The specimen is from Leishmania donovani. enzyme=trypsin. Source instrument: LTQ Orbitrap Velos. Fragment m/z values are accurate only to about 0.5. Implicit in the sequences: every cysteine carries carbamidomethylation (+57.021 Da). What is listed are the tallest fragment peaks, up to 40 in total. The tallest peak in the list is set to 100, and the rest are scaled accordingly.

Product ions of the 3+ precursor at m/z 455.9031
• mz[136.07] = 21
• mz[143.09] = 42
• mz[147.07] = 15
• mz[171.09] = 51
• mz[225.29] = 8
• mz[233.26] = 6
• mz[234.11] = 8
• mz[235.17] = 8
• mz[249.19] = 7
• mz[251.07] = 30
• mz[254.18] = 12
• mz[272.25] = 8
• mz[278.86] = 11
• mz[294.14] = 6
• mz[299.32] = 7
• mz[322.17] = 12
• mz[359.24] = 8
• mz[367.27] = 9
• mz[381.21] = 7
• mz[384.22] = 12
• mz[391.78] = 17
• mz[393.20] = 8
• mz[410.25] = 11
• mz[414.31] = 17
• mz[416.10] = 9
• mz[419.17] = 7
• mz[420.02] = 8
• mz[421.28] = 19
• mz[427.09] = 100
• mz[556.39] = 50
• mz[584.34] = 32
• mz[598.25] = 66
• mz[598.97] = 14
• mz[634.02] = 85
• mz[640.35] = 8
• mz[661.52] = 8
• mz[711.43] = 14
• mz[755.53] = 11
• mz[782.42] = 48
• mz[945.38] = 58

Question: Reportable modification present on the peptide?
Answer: The answer is no.

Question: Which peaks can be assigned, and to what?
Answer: 147.07 -> y1; 294.14 -> y2; 556.39 -> y4; 278.86 -> y4++; 782.42 -> y6; 391.78 -> y6++; 945.38 -> y7; 598.25 -> y9++; 634.02 -> y10++; 171.09 -> b2; 421.28 -> b4; 584.34 -> b5; 143.09 -> a2; 136.07 -> imm(Y)

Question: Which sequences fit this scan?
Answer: {"VAIHYPEDFFK": "secure, 99%"}

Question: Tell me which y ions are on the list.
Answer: y1, y2, y4, y6, y7, y9 and y10.

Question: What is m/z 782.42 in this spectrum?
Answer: At m/z 782.42 the ion is y6, which denotes the last 6 residues (PEDFFK), charge 1+.

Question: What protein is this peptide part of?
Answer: AMP-binding enzyme family protein (CGC21_19100, A0A504XTR4), residues 240 to 250 (not unique: other genes encoding it, 1).

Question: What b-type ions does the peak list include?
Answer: b2, b4 and b5.